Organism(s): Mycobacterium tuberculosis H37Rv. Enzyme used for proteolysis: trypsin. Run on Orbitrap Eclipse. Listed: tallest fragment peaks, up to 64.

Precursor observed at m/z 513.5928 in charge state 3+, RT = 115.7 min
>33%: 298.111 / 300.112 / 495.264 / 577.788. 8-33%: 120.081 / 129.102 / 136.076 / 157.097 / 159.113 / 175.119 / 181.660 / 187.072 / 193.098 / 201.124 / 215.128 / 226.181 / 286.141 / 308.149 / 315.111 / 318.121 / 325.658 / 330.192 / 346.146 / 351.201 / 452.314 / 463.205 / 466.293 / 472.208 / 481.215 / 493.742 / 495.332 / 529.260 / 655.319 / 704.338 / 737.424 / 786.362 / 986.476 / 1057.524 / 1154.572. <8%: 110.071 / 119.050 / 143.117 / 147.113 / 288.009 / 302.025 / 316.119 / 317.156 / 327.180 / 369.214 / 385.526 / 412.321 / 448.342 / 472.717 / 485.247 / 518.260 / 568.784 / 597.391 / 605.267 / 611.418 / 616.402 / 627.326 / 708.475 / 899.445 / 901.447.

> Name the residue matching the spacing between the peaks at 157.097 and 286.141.
Gap 129.044: glutamate (E), residue mass 129.043.

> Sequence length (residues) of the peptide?
14 residues long.

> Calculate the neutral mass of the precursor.
1537.757 Da, where the mass equals 3 times (m/z − 1.00728).

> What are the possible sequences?
VGEVPASLMHEVDR - 0.99

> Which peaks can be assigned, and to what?
110.071 → imm(H)
129.102 → a2
157.097 → b2
175.119 → y1
286.141 → b3
369.214 → int PASL
493.742 → y8++
518.260 → y4
529.260 → y9++
568.784 → y10-H2O++
577.788 → y10++
627.326 → y11++
655.319 → y5
786.362 → y6
899.445 → y7
986.476 → y8
1057.524 → y9
1154.572 → y10

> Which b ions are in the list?
b2 and b3.

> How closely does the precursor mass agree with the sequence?
Calculated m/z: 513.5926; error: +0.5 ppm.

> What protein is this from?
Endoribonuclease MazF6 (mazF6, P9WII3), residues 93 to 106.